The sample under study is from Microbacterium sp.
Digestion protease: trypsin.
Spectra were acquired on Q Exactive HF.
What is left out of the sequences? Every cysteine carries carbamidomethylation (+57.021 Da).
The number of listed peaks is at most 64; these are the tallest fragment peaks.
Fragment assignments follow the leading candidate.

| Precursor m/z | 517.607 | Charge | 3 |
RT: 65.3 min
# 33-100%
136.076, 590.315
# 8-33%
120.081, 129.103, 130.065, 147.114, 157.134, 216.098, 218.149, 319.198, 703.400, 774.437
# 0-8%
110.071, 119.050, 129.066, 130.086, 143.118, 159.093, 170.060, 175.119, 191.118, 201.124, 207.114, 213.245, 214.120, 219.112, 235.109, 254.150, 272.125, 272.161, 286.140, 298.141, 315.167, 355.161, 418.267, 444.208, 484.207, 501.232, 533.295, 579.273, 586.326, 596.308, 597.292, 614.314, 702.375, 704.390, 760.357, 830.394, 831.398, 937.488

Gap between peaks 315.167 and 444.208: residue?
Gap of 129.041 observed, consistent with residue mass 129.043 for glutamate (E).

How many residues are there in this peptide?
15 residues in total.

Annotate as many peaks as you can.
y1 (147.114), y2 (218.149), y3 (319.198), y4 (418.267), y5 (533.295), y6 (590.315), y7 (703.400), y8 (774.437), b2 (216.098), b3 (315.167), b4 (444.208), b5 (501.232), b6 (614.314), y1-H2O (129.103), y1-NH3 (130.086), y2-NH3 (201.124), b3-NH3 (298.141), b5-NH3 (484.207), b6-H2O (596.308), b6-NH3 (597.292), b7-NH3 (760.357), b8-NH3 (831.398), internal YA-CO (207.114), internal NV (214.120), internal YA (235.109), internal VTA-H2O (254.150), internal GDV (272.125), internal VTA (272.161), internal VEG (286.140), Y immonium (136.076)

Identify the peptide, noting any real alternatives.
1. TNVEGIYAIGDVTAK - 0.99

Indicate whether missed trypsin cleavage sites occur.
Missed sites: 0.

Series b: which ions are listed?
b2, b3, b4, b5 and b6.

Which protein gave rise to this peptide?
Dihydrolipoyl dehydrogenase (lpdA, A0ACD4B9U1, Microbacterium maritypicum), residues 300 to 314.